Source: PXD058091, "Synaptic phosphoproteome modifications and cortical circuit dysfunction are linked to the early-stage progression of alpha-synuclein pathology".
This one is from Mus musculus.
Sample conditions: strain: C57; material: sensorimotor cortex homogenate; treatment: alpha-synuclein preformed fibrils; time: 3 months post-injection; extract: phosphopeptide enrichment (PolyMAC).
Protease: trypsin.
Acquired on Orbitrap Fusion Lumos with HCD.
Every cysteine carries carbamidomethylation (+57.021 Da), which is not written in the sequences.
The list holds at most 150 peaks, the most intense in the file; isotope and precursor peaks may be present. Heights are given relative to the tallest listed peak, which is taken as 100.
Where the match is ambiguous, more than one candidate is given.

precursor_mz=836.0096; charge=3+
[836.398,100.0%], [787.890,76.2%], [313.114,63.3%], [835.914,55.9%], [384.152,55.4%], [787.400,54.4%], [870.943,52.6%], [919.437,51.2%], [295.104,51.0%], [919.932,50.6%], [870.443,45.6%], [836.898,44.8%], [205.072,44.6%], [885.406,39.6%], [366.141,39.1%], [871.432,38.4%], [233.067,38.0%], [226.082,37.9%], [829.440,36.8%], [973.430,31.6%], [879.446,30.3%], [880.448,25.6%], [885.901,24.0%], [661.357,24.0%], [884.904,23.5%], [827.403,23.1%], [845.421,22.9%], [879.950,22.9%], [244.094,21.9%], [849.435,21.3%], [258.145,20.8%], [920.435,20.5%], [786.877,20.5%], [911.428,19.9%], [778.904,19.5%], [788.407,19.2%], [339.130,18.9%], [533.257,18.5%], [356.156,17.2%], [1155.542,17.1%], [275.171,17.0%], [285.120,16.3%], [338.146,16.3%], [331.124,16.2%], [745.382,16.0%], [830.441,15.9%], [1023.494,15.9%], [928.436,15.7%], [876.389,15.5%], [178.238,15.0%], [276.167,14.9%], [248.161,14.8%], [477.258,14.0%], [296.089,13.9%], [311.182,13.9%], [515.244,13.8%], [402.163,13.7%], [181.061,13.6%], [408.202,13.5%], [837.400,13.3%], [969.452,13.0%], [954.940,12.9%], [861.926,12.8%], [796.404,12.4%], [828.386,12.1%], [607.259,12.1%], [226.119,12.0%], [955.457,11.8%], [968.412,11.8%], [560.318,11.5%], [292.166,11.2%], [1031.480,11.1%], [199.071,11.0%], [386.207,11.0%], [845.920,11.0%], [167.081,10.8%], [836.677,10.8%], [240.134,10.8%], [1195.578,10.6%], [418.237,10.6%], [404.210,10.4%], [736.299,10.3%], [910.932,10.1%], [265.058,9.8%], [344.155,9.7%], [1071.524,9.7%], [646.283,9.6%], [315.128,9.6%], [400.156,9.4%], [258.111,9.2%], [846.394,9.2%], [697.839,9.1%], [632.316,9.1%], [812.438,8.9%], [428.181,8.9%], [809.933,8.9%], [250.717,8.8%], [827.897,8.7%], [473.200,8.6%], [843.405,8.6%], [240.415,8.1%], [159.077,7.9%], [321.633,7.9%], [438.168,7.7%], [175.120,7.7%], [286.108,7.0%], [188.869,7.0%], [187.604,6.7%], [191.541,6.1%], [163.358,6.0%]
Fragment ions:
y2 +QK 275.171
y3 +E 404.210
y4 +E 533.257
y5 +K 661.357
y7 +PA 829.440
b2 +EN 244.094
b3 +S 331.124
b4 +A 402.163
b5 +A 473.200
y2-NH3 258.145
y3-H2O 386.207
y4-H2O 515.244
y15-H2O^2+ 876.389
y17-H3PO4^2+ 968.412
b2-H2O 226.082
b3-H2O 313.114
b4-H2O 384.152
internal AAP 240.134
internal PGR 311.182
internal NSAA 344.155
y7 M+1 830.441
Assignment: ENSAAPS(+79.97)PGRPQS(+79.97)AS(+79.97)PAKEEQK, possible
Measured neutral mass: 2505.007 Da